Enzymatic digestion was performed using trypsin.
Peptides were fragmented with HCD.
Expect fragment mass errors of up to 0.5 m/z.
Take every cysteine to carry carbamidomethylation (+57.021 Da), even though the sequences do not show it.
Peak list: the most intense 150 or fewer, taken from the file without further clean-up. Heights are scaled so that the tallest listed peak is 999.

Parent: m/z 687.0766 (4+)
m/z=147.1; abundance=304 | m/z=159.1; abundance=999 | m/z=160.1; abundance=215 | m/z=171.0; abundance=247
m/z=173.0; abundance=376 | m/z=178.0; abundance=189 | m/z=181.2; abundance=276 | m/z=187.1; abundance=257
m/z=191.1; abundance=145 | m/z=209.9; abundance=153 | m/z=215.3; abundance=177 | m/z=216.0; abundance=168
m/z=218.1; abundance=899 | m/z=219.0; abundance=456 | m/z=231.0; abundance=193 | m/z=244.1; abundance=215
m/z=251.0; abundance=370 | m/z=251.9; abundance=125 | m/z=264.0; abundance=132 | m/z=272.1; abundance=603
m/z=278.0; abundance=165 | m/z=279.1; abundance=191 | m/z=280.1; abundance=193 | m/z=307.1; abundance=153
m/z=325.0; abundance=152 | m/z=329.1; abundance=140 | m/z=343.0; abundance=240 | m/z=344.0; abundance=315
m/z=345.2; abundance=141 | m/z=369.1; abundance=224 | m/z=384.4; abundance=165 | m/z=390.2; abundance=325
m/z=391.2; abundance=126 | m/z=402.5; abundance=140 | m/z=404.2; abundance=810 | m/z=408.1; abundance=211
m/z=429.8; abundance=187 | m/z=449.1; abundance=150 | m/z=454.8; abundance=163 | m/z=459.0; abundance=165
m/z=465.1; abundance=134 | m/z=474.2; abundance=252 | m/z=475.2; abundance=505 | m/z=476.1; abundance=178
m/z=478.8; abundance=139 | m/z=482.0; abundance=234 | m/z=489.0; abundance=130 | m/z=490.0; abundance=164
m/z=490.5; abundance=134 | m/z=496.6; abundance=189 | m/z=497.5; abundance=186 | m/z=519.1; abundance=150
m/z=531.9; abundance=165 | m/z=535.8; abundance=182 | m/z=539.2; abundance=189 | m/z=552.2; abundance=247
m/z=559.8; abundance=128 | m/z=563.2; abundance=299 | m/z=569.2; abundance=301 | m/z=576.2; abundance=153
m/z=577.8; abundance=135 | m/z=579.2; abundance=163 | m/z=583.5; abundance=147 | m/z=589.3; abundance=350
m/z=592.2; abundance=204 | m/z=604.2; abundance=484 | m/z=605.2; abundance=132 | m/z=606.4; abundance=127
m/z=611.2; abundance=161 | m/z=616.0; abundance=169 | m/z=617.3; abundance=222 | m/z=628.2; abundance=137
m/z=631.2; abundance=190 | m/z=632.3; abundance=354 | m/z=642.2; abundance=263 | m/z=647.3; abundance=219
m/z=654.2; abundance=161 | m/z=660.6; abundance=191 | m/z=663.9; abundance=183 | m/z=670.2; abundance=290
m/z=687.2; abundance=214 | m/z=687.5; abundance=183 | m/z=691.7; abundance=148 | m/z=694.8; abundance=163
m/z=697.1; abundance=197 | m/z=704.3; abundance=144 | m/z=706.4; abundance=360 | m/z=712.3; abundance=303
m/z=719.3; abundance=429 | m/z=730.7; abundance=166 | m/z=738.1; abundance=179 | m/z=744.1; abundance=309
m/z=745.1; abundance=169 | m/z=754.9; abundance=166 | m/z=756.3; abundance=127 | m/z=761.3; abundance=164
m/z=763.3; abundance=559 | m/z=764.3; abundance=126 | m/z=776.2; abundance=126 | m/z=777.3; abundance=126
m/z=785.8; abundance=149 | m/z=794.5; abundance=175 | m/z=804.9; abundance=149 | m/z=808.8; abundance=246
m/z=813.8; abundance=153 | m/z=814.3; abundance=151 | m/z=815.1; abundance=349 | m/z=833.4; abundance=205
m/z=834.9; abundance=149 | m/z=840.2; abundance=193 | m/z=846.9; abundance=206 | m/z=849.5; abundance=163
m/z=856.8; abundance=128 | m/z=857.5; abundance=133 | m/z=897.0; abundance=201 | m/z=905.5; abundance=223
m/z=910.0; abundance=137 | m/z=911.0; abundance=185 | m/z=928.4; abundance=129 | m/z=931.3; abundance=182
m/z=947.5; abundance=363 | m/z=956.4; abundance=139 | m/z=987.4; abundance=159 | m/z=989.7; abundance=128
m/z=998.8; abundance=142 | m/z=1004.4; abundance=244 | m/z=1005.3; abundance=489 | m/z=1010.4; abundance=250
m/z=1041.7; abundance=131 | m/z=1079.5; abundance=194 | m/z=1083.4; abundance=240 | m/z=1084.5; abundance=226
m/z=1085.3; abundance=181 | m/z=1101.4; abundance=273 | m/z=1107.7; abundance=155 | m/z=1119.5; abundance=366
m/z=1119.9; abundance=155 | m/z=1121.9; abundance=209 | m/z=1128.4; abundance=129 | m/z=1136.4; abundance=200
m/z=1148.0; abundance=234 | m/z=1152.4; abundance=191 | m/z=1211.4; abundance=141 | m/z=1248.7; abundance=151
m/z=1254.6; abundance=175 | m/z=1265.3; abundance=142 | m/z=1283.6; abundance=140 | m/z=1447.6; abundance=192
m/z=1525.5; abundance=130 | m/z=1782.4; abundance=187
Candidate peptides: {"GDVAFVKHQTVTQNTN(+0.98)GNNDEAWAK": "85%", "GDVAFVKHQTVTQNTNGN(+0.98)NDEAWAK": "5%"}
PTMs: deamidation on N16
Formula: C117H177N35O42
Calculated mass: 2744.2790 Da
Precursor mass error: -0.6 ppm
Matched intensity: 28%
Bond coverage: 16 of 24
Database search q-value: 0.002
Explained peaks, assuming the first: 147.1 (y(1)), 218.1 (y(2)), 404.2 (y(3)), 475.2 (y(4)), 604.2 (y(5)), 719.3 (y(6)), 833.4 (y(7)), 947.5 (y(8)), 1004.4 (y(9)), 1119.5 (y(10)), 1079.5 (y(19)^2), 173.0 (b(2)), 272.1 (b(3)), 589.3 (b(6)), 1283.6 (b(12)), 706.4 (b(13)^2), 763.3 (b(14)^2), 813.8 (b(15)^2), 987.4 (y(9)-17), 1101.4 (y(10)-18), 244.1 (a(3)), 159.1 (imm W), 476.1 (y(4) M+1), 605.2 (y(5) M+1)